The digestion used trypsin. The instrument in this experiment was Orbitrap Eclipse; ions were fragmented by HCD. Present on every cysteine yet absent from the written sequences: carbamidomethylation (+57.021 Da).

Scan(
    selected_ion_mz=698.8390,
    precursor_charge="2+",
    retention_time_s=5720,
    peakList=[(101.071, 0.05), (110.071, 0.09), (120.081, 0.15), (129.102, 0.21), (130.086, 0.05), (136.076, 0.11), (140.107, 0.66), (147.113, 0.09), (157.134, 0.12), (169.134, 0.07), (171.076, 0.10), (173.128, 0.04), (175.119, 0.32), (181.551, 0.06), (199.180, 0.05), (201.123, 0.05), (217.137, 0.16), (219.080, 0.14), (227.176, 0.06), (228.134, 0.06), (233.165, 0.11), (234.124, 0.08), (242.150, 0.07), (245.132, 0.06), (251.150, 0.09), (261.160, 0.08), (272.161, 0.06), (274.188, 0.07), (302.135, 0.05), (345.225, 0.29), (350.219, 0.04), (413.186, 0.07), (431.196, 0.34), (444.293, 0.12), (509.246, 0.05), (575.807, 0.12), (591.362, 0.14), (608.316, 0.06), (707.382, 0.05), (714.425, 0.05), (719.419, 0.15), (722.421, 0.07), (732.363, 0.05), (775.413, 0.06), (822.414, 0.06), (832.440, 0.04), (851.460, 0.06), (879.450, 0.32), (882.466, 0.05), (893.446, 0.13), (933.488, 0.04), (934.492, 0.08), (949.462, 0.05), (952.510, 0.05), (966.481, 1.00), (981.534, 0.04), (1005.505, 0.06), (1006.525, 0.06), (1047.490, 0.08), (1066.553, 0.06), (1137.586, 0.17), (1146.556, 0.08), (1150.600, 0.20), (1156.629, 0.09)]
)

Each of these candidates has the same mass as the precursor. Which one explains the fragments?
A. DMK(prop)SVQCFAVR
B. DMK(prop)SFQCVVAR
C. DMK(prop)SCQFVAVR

Answer: C
In terms of matched b and y ions, the counts are 8 for A, 8 for B and 11 for C.

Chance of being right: 90%
Ion assignments: 101.071 -> Imm-Q, 120.081 -> Imm-F, 175.119 -> y1, 219.080 -> a2, 272.161 -> internal K(prop)S, 274.188 -> y2, 345.225 -> y3, 413.186 -> b3-H2O, 431.196 -> b3, 444.293 -> y4, 575.807 -> y9^2, 591.362 -> y5, 719.419 -> y6, 879.450 -> y7, 949.462 -> y8-NH3, 966.481 -> y8, 1150.600 -> y9